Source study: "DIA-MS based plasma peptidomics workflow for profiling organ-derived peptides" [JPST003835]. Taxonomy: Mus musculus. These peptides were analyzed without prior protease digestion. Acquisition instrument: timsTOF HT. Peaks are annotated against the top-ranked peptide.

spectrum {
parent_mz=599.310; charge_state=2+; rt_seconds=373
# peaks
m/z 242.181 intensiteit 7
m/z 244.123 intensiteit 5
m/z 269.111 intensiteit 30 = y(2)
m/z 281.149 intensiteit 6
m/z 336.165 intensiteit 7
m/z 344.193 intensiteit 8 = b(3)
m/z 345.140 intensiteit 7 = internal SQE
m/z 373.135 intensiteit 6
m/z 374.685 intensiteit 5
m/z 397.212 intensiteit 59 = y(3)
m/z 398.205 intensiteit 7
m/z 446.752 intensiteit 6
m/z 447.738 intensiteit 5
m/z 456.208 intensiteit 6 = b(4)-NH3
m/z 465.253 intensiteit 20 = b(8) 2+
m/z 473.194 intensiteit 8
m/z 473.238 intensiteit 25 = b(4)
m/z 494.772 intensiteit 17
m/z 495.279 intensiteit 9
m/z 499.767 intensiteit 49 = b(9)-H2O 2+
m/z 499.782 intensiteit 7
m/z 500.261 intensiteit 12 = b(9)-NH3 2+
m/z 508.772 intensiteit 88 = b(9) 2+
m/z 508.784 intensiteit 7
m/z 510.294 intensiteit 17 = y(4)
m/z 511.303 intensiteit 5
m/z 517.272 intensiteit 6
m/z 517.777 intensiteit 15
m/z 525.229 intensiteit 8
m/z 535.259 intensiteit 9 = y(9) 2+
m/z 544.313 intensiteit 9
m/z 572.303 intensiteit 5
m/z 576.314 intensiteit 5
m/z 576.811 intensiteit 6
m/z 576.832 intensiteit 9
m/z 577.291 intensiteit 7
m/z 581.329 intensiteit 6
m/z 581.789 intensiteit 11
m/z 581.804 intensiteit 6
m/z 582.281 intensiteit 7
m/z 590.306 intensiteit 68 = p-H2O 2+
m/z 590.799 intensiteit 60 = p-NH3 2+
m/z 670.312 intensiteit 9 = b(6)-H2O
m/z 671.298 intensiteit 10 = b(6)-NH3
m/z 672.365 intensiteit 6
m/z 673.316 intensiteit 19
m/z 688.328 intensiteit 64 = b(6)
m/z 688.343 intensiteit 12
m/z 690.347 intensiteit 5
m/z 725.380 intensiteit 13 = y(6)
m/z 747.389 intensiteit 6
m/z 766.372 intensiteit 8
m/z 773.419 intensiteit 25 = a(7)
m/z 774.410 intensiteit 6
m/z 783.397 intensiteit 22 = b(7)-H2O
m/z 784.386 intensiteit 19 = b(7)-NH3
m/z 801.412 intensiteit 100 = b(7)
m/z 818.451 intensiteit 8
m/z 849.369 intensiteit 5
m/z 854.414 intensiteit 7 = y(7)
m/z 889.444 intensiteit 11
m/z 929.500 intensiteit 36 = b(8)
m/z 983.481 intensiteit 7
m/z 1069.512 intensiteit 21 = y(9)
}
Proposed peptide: KSQESQIKSY
Estimated confidence: 99%
Close rivals: nothing close
Modifications: none
Share of listed intensity explained: 73%
Bond coverage: 7 of 9
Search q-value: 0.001
Precursor neutral mass: 1196.605 Da